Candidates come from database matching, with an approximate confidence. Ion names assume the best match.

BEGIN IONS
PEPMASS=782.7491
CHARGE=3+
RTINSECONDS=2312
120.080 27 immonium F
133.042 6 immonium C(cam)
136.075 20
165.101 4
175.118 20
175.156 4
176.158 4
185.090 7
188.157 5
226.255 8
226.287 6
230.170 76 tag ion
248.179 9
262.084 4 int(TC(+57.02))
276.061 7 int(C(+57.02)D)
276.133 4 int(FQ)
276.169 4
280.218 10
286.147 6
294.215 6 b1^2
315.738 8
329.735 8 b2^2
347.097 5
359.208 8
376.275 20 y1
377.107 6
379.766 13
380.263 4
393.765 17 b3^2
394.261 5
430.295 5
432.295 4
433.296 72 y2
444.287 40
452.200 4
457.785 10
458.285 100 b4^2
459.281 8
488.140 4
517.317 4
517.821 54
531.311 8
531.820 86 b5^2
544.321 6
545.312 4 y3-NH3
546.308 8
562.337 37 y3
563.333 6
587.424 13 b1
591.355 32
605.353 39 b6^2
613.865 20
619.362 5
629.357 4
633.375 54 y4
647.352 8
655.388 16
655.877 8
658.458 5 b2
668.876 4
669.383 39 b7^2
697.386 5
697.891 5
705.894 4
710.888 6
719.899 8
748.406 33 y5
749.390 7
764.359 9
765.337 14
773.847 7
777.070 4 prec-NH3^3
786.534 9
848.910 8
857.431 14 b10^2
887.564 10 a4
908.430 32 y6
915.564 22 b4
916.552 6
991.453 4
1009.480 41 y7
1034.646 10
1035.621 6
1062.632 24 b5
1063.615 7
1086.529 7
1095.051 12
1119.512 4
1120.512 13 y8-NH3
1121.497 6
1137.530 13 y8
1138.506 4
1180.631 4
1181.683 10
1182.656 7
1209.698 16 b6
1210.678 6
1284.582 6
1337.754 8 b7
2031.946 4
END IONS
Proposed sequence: (+229.16)-K(+229.16)AQEFFQTC(+57.02)DAEGK(+229.16)
Probability: 0.99
Theoretical neutral mass: 2345.2294 Da; Error: -1.7 ppm; Share of listed intensity explained: 59%; Cleavages seen: 13 of 13; Protein match: EF-hand calcium-binding domain-containing protein 4B (CRACR2A, Q9BSW2); Position in protein: 54-67; Taxon: Homo sapiens; Measured neutral mass: 2345.225 Da; Order taken from the database: none

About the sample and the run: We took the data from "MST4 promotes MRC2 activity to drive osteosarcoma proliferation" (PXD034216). Organism(s): Homo sapiens. Sample conditions: strain: SaOS-2; material: osteosarcoma cells; tmt mix: MST4 overexpression and empty vector control, three replicates each. Enzymatic digestion was performed using trypsin. The mass spectrometer used was Orbitrap Fusion, with HCD as the fragmentation method.